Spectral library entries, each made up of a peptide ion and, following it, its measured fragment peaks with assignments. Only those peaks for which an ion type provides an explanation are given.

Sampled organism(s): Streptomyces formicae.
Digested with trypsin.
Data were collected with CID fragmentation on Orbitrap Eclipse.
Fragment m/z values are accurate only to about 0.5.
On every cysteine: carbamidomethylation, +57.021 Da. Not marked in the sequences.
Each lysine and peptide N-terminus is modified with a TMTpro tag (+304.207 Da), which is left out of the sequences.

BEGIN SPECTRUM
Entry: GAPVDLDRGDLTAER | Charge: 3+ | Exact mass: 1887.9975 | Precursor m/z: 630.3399
- 362.2: 21 = b1
- 433.3: 117 = b2
- 434.1: 21 = b2 isotope
- 459.2: 371 = y8++
- 476.2: 53 = y4
- 512.3: 55 = b3-H2O
- 573.4: 999 = y10++
- 589.3: 327 = y5
- 590.4: 95 = y5 isotope
- 650.8: 316 = b10++
- 707.4: 52 = b11++
- 728.9: 48 = y13++
- 744.4: 489 = b5
- 745.4: 139 = b5 isotope
- 761.4: 91 = y7
- 762.4: 35 = y7 isotope
- 793.5: 111 = b13++
- 857.9: 424 = b14++
- 917.5: 28 = y8
- 918.6: 18 = y8 isotope
- 972.6: 194 = b7
- 973.5: 57 = b7 isotope
- 1145.5: 36 = y10
END SPECTRUM
Est. probability: 99%